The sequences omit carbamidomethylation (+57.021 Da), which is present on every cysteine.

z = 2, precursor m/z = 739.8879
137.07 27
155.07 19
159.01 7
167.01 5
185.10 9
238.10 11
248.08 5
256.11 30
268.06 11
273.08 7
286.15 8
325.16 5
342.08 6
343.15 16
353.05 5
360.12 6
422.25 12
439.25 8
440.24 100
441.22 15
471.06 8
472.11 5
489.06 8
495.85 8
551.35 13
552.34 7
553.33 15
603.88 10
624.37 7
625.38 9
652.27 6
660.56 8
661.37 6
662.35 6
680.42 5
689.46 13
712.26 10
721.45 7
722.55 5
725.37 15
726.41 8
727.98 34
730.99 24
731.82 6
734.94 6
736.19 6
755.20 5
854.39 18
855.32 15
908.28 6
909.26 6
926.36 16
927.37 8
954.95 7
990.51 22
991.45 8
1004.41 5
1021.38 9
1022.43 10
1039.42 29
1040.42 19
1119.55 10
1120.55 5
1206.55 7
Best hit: TGNSEK[Label:13C(6)15N(2)]ETALPSTK[Label:13C(6)15N(2)]
Confidence: confident
Modifications: a heavy SILAC label on K6 and a heavy SILAC label on K14
Formula: C48[13C]12H103N13[15N]4O25
Mass error: +1.2 ppm
Source protein: Pre-mRNA 3'-end-processing factor FIP1 (FIP1L1, Q6UN15)
Position in protein: 241-254
Taxon: Homo sapiens
Residues the ladder does not order: none
Peaks accounted for: 155.07 y1+, 256.11 y2+, 343.15 y3+, 440.24 y4+, 553.33 y5+, 624.37 y6+, 725.37 y7+, 854.39 y8+, 990.51 y9+, 495.85 y9++, 1119.55 y10+, 603.88 y11++, 689.46 y13++, 159.01 b2+, 273.08 b3+, 360.12 b4+, 489.06 b5+, 625.38 b6+, 926.36 b9+, 1039.42 b10+, 137.07 y1-H2O+, 238.10 y2-H2O+, 325.16 y3-H2O+, 422.25 y4-H2O+, 551.35 y10-H2O++, 680.42 y13-H2O++, 342.08 b4-H2O+, 471.06 b5-H2O+, 736.19 b7-H2O+, 908.28 b9-H2O+, 1021.38 b10-H2O+, 1022.43 b10-NH3+, 730.99 precursor-H2O++, 441.22 y4+ M+1, 726.41 y7+ M+1, 927.37 b9+ M+1, 991.45 y9+ M+1, 1040.42 b10+ M+1, 1120.55 y10+ M+1

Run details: The sample material stems from Homo sapiens. Tandem mass spectra were obtained on Orbitrap Fusion. Expect fragment mass errors of up to 0.5 m/z.